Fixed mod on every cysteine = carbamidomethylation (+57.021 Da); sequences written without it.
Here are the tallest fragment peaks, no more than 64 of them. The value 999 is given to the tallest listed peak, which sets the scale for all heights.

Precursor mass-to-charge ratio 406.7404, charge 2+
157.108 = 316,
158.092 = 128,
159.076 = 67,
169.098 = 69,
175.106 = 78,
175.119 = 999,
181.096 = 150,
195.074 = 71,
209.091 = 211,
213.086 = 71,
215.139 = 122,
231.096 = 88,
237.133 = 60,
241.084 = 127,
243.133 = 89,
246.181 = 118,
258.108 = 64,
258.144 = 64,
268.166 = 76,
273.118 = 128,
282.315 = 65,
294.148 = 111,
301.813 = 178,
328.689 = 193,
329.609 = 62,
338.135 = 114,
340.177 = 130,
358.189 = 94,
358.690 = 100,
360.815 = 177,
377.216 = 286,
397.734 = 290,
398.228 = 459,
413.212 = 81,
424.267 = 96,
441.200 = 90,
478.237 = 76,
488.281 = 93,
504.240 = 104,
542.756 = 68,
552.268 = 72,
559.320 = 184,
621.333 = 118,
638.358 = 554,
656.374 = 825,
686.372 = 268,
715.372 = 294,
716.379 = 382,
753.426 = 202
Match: RPAVVDR
Match probability: 99%
PTMs: none
Formula: C34H61N13O10
Monoisotopic mass: 811.4664 Da
Intensity explained: 52%
Bond coverage: 5 of 6
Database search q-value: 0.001
Source protein: Gamma-glutamyl phosphate reductase (proA, O67166)
Location: 61-67
Species: Aquifex aeolicus
Observed mass: 811.466 Da
Specificity: one end was not made by the enzyme
Residues the ladder does not order: V5-D6
Assignments: 175.119 y1; 656.374 y6; 638.358 b6; 398.228 precursor-NH3++; 157.108 y1-H2O; 397.734 precursor-H2O++; 328.689 y6++; 559.320 y5; 158.092 y1-NH3; 273.118 y2-NH3; 621.333 b6-NH3; 424.267 b4; 488.281 y4; 268.166 PAV internal; 169.098 PA internal; 237.133 b2-NH3

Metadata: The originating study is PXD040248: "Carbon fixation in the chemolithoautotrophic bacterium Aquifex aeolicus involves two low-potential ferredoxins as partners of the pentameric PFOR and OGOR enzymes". Species: Aquifex aeolicus. Recorded for this sample: strain: VF5; material: cells; medium: SME mineral medium with thiosulfate under H2/CO2; time: late exponential phase; extract: total protein extract (5% SDS), S-Trap digestion. The protease used was trypsin. Precursors were fragmented using HCD; instrument: Q Exactive.